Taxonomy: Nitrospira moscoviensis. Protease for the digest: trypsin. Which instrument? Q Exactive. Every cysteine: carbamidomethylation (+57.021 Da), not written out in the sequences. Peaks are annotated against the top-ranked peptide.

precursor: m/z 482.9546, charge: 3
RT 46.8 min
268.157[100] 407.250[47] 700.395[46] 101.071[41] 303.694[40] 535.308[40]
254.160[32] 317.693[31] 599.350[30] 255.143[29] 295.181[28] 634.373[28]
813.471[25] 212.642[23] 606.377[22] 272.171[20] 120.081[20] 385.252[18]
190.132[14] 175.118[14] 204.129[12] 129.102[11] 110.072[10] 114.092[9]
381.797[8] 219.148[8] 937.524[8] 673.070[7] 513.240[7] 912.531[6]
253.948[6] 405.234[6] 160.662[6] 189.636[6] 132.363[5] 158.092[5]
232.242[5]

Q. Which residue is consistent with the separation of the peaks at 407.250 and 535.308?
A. Observed difference: 128.058. Matching residue: glutamine (Q). Residue mass: 128.059.

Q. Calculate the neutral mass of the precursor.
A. 1445.842 Da, found by subtracting 1.00728 from the m/z and multiplying the difference by 3.

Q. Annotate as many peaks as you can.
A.
175.118	y1
272.171	y2
385.252	y3
599.350	y5
700.395	y6
407.250	b3
204.129	b3++
535.308	b4
268.157	b4++
634.373	b5
317.693	b5++
158.092	y1-NH3
254.160	y2-H2O
255.143	y2-NH3
606.377	a5
101.071	Q immonium
110.072	H immonium

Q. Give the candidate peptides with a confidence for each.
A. RLHQVLTDVLPR 99%

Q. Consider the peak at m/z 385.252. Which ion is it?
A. m/z 385.252 corresponds to y3, i.e. the last 3 residues (LPR), charge 1+.

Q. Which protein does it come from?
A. Peptidase C14 caspase domain-containing protein (NITMOv2_3180, A0A0K2GFF4), residues 92 to 103.

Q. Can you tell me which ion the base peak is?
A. That's b4++ at m/z 268.157, in other words the first 4 residues (RLHQ), charge 2+.